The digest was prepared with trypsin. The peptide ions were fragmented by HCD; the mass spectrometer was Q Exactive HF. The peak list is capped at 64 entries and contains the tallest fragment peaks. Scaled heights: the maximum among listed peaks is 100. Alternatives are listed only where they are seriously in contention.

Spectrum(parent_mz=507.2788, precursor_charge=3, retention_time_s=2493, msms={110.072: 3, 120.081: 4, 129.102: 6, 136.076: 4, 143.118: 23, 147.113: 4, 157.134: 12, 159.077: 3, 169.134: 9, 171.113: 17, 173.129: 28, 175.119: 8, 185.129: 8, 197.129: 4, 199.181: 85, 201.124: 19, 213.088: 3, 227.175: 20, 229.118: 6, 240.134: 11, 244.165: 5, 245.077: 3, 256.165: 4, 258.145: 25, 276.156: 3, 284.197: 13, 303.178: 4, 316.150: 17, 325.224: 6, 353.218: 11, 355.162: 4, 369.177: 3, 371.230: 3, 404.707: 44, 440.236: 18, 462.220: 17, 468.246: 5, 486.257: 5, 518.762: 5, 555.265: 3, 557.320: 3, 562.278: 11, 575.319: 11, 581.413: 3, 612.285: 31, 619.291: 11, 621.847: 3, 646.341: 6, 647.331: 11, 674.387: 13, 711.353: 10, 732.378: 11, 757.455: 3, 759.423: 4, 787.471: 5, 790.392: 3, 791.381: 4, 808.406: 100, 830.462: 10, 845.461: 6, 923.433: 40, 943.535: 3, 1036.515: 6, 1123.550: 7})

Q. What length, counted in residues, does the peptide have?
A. Residues: 14.

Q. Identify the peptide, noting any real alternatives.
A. IIGLSIDPVGDHQR (near certain, 99%)

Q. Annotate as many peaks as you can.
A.
y1	175.119
y2	303.178
y3	440.236
y4	555.265
y5	612.285
y6	711.353
y7	808.406
y7^2	404.707
y8	923.433
y8^2	462.220
y9	1036.515
y9^2	518.762
y10	1123.550
y10^2	562.278
y12^2	647.331
b2	227.175
b3	284.197
y7-18	790.392
y7-17	791.381
a2	199.181
int(IG-28)	143.118
int(PV-28)	169.134
int(IG)	171.113
int(LS-28)	173.129
int(PV)	197.129
int(LS)	201.124
int(DP)	213.088
int(ID)	229.118
int(GLS-18)	240.134
int(GLS)	258.145
int(SID)	316.150
int(DPVG)	369.177
int(IGLS)	371.230
Imm-H	110.072

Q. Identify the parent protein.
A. Peroxiredoxin (H16_B2239, Q0JZ03), residues 66 to 79.